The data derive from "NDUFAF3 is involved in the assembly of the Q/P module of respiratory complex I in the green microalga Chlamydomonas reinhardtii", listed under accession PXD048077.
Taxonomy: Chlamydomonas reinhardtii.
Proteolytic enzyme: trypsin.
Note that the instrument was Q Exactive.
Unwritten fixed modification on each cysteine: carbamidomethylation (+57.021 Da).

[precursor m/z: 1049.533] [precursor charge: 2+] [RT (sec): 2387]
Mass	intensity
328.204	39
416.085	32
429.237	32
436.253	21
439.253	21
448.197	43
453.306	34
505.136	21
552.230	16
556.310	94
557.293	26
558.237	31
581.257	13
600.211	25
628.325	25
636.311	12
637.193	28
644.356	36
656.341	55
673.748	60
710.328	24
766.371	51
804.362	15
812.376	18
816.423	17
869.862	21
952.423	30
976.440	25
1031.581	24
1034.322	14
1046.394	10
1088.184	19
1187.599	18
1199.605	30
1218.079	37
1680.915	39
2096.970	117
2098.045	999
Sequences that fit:
1) KAQLDPEELEEATGQGVGAR | probable, 90%
Elemental formula: C87H144N26O34
Theoretical neutral mass: 2097.0338 Da
Explained intensity: 55%
Bonds covered: 5 of 19
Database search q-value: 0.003
Organism: Chlamydomonas reinhardtii
Stretches of unproven order: K1-Q3, L4-D5, P6-E8, L9-E11, A12-T13, G14-R20
Annotated peaks:
644.356  y7
816.423  y9 +AT
1187.599  y12 +LEE
328.204  b3 +KAQ
556.310  b5 +LD
2098.045  precursor